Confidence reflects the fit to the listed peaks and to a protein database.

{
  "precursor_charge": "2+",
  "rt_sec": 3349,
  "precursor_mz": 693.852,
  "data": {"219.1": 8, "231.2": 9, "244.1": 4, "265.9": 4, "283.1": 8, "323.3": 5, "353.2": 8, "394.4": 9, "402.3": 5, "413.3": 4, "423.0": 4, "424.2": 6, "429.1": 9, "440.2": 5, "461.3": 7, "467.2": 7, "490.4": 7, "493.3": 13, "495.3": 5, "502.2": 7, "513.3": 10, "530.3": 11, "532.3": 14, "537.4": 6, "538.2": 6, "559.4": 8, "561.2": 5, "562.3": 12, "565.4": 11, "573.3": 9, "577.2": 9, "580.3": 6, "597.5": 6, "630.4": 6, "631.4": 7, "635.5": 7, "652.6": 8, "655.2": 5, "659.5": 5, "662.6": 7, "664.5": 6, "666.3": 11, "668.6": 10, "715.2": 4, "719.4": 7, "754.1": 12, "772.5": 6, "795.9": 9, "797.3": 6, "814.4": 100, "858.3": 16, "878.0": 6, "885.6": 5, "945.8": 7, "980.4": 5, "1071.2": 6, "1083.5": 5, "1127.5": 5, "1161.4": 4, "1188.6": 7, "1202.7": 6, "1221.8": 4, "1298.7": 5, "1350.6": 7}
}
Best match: ALDDSAPSAAVNQK
Certainty: 90%
Mods: none
Molecular formula: C57H95N17O23
Bond coverage: 5 of 13
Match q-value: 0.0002
Neutral mass: 1385.689 Da
Residues whose order the peaks leave open: A1-L2, D3-S5, P7-S8, A10-K14
Fragment assignments: 502.2 b5, 559.4 y5, 573.3 b6, 630.4 y6, 814.4 y8, 885.6 y9, 980.4 b11-H2O, 1202.7 y12, 1298.7 y13-NH3

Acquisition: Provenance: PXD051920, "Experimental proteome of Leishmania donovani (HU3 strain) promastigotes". Source organism: Leishmania donovani. The sample: strain: HU3; material: promastigote cells; time: mid-logarithmic growth phase; medium: RPMI with 10% fetal bovine serum and hemin. Proteins were digested with trypsin. Source instrument: LTQ Orbitrap Velos. Fragments were measured at unit resolution, so match them within 0.5 m/z.